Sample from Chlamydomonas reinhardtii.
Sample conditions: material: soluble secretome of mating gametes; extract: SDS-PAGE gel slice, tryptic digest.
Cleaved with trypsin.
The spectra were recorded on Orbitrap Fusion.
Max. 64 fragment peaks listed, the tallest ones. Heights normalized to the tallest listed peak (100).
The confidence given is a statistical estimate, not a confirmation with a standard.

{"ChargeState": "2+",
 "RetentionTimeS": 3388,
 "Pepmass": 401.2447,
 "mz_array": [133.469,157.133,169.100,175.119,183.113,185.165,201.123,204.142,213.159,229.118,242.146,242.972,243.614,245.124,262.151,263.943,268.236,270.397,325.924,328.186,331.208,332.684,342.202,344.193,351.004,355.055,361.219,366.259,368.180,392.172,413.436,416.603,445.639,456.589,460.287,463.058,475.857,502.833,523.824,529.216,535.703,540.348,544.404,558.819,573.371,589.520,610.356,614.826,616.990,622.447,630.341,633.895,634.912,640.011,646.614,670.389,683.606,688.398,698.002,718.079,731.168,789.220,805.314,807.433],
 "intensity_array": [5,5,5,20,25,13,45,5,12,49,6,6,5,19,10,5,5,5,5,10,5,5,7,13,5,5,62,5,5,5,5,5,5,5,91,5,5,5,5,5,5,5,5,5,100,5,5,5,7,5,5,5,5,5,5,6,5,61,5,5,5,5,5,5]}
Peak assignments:
573.371: y(5)+
460.287: y(4)+
361.219: y(3)+
688.398: y(6)+
229.118: b(2)+
201.123: a(2)+
175.119: y(1)+
245.124: y(2)-NH3+
344.193: y(3)-NH3+
185.165: internal-IV-CO
213.159: internal-IV
328.186: internal-DIV
262.151: y(2)+
342.202: b(3)+
670.389: y(6)-H2O+
What it could be:
1) LDIVVSR (almost certain, 99%)
Molecular formula: C35H64N10O11 | Monoisotopic mass: 800.4756 Da | Precursor error: -0.9 ppm | Share of listed intensity explained: 66% | Neutral mass: 800.475 Da | Stretches of unproven order: none